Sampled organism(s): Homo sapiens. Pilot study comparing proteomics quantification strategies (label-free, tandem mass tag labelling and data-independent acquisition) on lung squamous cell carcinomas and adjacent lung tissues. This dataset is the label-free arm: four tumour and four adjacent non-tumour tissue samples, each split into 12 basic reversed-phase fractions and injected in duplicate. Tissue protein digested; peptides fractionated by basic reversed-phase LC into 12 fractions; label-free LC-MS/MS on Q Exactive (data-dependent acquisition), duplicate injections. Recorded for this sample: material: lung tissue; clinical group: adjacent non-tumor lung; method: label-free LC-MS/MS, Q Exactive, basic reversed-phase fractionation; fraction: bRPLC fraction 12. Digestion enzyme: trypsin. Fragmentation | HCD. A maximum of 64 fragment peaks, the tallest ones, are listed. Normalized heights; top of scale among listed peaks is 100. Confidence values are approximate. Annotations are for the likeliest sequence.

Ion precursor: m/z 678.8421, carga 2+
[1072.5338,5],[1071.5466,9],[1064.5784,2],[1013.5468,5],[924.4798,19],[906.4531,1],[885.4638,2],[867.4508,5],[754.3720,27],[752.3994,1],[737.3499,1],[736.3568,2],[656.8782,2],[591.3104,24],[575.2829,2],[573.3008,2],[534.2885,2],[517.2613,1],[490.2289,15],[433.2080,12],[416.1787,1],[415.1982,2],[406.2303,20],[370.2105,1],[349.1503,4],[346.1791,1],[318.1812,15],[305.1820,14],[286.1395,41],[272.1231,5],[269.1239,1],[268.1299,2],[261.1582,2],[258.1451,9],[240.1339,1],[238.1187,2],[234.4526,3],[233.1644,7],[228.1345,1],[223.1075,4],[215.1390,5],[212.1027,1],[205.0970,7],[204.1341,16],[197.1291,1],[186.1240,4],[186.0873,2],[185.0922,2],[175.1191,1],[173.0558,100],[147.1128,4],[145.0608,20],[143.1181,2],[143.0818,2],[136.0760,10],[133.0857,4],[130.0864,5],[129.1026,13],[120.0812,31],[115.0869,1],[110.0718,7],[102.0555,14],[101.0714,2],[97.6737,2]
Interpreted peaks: immonium Q (101.0714); immonium E (102.0555); immonium F (120.0812); y(1)-H2O (129.1026); y(1)-NH3 (130.0864); immonium Y (136.0760); a(1) (145.0608); y(1) (147.1128); b(1) (173.0558); int. GQ (186.0873); y(2)-H2O (186.1240); y(2) (204.1341); int. FG (205.0970); int. IF-CO (233.1644); a(2) (258.1451); int. IF (261.1582); b(2)-H2O (268.1299); b(2) (286.1395); y(3) (305.1820); int. IFG (318.1812); int. YGQ (349.1503); y(4) (406.2303); b(3)-H2O (415.1982); b(3) (433.2080); b(4) (490.2289); y(5)-NH3 (517.2613); y(5) (534.2885); y(6)-H2O (573.3008); y(6) (591.3104); y(7)-H2O (736.3568); y(7)-NH3 (737.3499); y(7) (754.3720); y(8) (867.4508); y(9) (924.4798); y(10) (1071.5466)
Candidates, best first:
#1 [Carbamyl]-EIFGLYGQTTGK [almost certain]
Modified residues: carbamylation on the N-terminus; Formula: C61H93N15O20; Calculated monoisotopic mass: 1355.6721 Da; Precursor mass error: -1.8 ppm; Explained intensity: 87%; Bond coverage: 11 of 11; Protein: Small COPII coat GTPase SAR1A (SAR1A, Q9NR31); Residues: 149-160; Residues whose order the peaks leave open: none